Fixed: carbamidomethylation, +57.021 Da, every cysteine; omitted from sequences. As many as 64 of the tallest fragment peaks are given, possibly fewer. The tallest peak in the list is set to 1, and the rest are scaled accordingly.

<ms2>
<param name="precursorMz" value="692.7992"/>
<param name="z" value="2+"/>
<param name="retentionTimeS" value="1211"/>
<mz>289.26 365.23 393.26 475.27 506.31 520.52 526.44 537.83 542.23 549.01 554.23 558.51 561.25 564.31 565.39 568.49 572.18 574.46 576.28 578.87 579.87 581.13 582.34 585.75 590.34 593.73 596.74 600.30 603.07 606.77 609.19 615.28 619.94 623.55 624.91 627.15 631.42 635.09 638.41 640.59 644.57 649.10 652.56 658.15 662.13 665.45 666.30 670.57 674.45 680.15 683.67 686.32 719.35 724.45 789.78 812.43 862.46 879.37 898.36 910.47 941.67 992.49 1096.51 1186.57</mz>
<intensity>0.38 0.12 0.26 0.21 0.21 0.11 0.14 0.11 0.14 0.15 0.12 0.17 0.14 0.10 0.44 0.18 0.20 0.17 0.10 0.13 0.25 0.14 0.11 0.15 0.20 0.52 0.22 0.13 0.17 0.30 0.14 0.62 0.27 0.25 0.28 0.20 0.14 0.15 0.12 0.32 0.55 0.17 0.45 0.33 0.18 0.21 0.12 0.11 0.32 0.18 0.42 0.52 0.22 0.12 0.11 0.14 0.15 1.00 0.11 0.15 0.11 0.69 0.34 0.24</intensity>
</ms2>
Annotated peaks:
y2	289.26
a4	365.23
b4	393.26
y4	475.27
b5	506.31
y9(2+)	565.39
y5	590.34
y10(2+)	593.73
a6	638.41
y11(2+)	644.57
parent-18(2+)	683.67
y6	719.35
y7	879.37
b8	910.47
y8	992.49
b10	1096.51
y10	1186.57
Candidates:
* PTGHICEDADNR: 0.99
Modifications: only the fixed ones | Formula: C54H85N19O22S | Precursor mass error: +0.1 ppm | Matched intensity: 40% | Precursor neutral mass: 1383.584 Da | Cleavage: one end was not made by the enzyme | Stretches of unproven order: A9-D10, N11-R12

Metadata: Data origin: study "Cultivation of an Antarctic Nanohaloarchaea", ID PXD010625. Conditions of this sample: run type: fraction series; organism: Candidatus Nanohaloarchaeum antarcticus with Halorubrum lacusprofundi (enrichment co-culture); material: cells (whole cell protein extract); extract: SDS-PAGE gel slice, in-gel trypsin digest; fraction: gel slice 95-175 kDa. Enzymatic digestion was performed using trypsin. Measured on Orbitrap Fusion Lumos. Fragment masses are of low resolution, good to about 0.5 m/z.